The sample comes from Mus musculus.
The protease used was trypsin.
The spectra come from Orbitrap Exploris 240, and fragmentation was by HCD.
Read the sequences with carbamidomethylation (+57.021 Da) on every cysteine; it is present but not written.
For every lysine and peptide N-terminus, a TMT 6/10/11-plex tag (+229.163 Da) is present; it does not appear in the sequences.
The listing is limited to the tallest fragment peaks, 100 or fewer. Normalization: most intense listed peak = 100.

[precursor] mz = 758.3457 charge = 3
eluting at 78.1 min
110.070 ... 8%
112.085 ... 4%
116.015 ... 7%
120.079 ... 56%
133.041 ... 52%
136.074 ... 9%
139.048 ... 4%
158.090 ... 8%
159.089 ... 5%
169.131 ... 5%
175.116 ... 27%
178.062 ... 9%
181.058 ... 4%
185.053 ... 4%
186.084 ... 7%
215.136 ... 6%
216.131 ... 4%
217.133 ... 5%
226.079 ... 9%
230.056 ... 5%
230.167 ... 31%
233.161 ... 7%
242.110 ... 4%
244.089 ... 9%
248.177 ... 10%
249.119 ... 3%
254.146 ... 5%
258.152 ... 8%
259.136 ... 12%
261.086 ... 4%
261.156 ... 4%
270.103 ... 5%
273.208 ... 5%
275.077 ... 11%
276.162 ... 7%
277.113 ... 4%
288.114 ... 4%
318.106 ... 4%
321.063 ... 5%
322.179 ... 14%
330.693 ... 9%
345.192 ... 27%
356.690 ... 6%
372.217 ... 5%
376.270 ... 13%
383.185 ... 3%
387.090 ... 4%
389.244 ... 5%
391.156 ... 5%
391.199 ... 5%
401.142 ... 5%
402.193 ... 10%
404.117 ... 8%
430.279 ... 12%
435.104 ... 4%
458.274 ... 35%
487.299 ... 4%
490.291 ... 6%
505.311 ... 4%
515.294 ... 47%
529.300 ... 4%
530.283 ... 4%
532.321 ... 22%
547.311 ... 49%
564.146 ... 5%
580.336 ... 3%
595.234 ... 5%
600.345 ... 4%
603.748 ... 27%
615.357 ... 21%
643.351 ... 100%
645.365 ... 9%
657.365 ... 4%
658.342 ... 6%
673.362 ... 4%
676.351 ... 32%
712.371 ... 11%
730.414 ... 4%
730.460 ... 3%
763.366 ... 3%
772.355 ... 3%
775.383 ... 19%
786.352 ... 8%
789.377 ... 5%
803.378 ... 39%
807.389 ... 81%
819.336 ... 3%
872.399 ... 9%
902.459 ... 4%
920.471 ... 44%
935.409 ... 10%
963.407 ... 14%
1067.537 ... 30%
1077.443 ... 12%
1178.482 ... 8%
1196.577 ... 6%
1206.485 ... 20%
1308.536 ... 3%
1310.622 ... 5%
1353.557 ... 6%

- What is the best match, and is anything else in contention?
  DIGQCCNEFIMEGTLTR, confident, 99%

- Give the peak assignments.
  {"643.35": "b4", "807.39": "y7", "120.08": "immonium F", "133.04": "immonium C(cam)", "547.31": "y5", "515.29": "b3", "920.47": "y8", "803.38": "b5", "458.27": "b2", "676.35": "y6", "230.17": "whole tag", "1067.54": "y9", "345.19": "b1", "175.12": "y1", "615.36": "a4", "1206.49": "b8", "775.38": "a5", "963.41": "b6", "1077.44": "b7", "430.28": "a2", "259.14": "y2-NH3", "275.08": "int(CN)", "935.41": "a6", "244.09": "int(NE)", "226.08": "int(NE-H2O)", "404.12": "int(CNE)", "258.15": "y2-H2O", "158.09": "y1-NH3", "786.35": "b5-NH3", "186.08": "int(GQ)", "233.16": "int(FI-CO)", "276.16": "y2", "1353.56": "b9", "658.34": "y6-H2O", "215.14": "int(TL)", "1196.58": "y10", "490.29": "y4", "1310.62": "y11", "270.10": "int(EGT-H2O)", "389.24": "y3", "372.22": "y3-NH3", "321.06": "int(CC)", "564.15": "int(CCNE)", "391.16": "int(NEF)", "789.38": "y7-H2O", "261.09": "int(ME)", "112.09": "immonium R-NH3", "529.30": "y5-H2O", "288.11": "int(EGT)", "435.10": "int(CCN)", "318.11": "int(MEG)", "487.30": "a3", "902.46": "y8-H2O", "261.16": "int(FI)", "530.28": "y5-NH3", "277.11": "int(EF)", "249.12": "int(EF-CO)"}

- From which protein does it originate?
  Son of sevenless homolog 1 (Sos1, Q62245), residues 436 to 452.

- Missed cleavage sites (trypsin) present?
  Zero missed sites.

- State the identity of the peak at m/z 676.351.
  At m/z 676.351: y6, corresponding to the last 6 residues (EGTLTR), charge 1+.

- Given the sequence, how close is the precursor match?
  Calc. m/z 758.3569, error -14.8 ppm.